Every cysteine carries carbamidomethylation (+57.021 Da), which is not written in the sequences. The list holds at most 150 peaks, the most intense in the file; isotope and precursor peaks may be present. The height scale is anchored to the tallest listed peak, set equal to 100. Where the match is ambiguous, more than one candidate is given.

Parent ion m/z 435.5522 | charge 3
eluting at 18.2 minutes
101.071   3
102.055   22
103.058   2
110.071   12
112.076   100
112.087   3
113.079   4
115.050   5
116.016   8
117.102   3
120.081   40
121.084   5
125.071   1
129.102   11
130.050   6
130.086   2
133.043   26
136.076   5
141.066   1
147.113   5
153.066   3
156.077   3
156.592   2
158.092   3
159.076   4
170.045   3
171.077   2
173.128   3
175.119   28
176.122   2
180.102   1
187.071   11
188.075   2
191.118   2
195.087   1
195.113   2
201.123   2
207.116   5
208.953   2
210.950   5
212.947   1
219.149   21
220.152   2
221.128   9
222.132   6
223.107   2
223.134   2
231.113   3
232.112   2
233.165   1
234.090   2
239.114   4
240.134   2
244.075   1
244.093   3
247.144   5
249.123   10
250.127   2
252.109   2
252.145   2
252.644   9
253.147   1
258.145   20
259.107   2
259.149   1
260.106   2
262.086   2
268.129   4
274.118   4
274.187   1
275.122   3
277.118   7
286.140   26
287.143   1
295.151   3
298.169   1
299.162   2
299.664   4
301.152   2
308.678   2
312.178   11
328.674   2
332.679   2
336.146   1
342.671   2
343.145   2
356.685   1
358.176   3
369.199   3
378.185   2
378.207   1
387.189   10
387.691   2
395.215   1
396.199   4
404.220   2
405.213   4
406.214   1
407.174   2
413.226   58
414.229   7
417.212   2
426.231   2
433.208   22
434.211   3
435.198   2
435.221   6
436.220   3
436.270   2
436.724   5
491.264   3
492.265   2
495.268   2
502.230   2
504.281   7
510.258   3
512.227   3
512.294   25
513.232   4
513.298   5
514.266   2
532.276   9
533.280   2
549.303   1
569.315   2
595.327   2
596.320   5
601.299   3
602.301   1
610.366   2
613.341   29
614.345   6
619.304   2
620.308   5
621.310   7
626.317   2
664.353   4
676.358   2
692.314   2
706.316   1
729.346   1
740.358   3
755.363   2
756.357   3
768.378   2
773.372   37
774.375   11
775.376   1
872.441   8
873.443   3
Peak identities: y1+ (175.119) | y2+ (312.178) | y2++ (156.592) | y3+ (413.226) | y3++ (207.116) | y4+ (512.294) | y5+ (613.341) | y6+ (773.372) | y6++ (387.189) | y7+ (872.441) | y8++ (510.258) | b2+ (286.140) | b3+ (433.208) | b4+ (532.276) | b5+ (692.314) | y1-NH3+ (158.092) | y2-NH3+ (295.151) | y3-H2O+ (395.215) | y3-NH3+ (396.199) | y4-NH3+ (495.268) | y5-H2O+ (595.327) | y5-NH3+ (596.320) | y5-H2O++ (298.169) | y6-H2O+ (755.363) | y6-H2O++ (378.185) | b2-H2O+ (268.129) | b4-H2O+ (514.266) | a1+ (129.102) | a2+ (258.145) | a3+ (405.213) | a4+ (504.281) | int(TV-CO) (173.128) | int(TV) (201.123) | int(FV-CO) (219.149) | int(VC-CO) (232.112) | int(CT-CO) (234.090) | int(TH) (239.114) | int(CT-H2O) (244.075) | int(FV) (247.144) | int(EF-CO) (249.123) | int(EF-H2O) (259.107) | int(VC) (260.106) | int(CT) (262.086) | int(EF) (277.118) | int(FVC) (407.174) | E immonium (102.055) | H immonium (110.071) | R-NH3 immonium (112.087) | F immonium (120.081) | C(cam) immonium (133.043) | E immonium iso1 (103.058) | F immonium iso1 (121.084) | y1+ iso1 (176.122) | int(FV-CO) iso1 (220.152) | int(EF-CO) iso1 (250.127) | a2+ iso1 (259.149) | b2+ iso1 (287.143) | y6++ iso1 (387.691) | a3+ iso1 (406.214) | y3+ iso1 (414.229) | b3+ iso1 (434.211) | y4+ iso1 (513.298) | b4+ iso1 (533.280) | y5+ iso1 (614.345) | y6+ iso1 (774.375) | y6+ iso2 (775.376) | y7+ iso1 (873.443)
Candidates, best first:
1. K(+27.99)EFVCTVTHR	favoured
2. (+27.99)-KEFVCTVTHR	outside chance
Source protein: Immunoglobulin heavy constant mu (Ighm, P01872); Protein positions: 300-309; Neutral mass: 1303.635 Da

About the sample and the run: Sample origin: Mus musculus. Aged female mice were fed a high-fat diet with angiotensin II infusion to model HFpEF, then treated with semaglutide, vehicle or pair feeding, and compared with chow controls. Left ventricle and plasma proteomes were measured. The sample: material: blood plasma. Protein digestion was performed with trypsin. MS2 fragmentation method: HCD.